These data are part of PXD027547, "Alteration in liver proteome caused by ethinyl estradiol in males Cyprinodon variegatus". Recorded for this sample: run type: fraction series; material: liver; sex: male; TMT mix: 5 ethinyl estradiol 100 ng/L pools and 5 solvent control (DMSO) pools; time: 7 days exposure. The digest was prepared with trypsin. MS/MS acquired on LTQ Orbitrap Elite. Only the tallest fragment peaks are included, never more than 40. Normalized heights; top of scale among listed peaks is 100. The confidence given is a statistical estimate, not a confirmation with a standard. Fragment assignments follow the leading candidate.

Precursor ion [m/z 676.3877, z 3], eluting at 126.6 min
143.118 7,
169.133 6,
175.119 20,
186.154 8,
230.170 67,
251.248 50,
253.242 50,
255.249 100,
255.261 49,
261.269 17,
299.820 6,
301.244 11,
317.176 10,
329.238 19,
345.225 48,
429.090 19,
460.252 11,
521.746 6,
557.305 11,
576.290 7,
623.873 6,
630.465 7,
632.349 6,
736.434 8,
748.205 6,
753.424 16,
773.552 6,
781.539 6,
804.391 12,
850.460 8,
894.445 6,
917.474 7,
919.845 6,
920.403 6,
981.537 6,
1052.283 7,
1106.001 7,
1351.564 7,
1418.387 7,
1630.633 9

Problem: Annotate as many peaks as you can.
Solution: 175.119 y1 +R; 345.225 y3 +GL; 460.252 y4 +N(+0.98); 557.305 y5 +P; 753.424 y7 +PV; 329.238 b1 +(+229.16)-V; 804.391 b4 +WEC(+57.02); 917.474 b5 +L; 301.244 a1; 230.170 cleaved tag

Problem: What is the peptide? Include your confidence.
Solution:
- (+229.16)-VWEC(+57.02)LK(+229.16)PVPN(+0.98)GLR | 99%

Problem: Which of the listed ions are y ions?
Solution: y1, y3, y4, y5 and y7.

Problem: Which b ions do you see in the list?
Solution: b1, b4 and b5.

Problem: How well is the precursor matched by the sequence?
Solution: The theoretical m/z is 676.3886, which gives an error of -1.3 ppm.

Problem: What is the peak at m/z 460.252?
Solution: The signal at m/z 460.252 corresponds to y4, namely the last 4 residues (NGLR), charge 1+.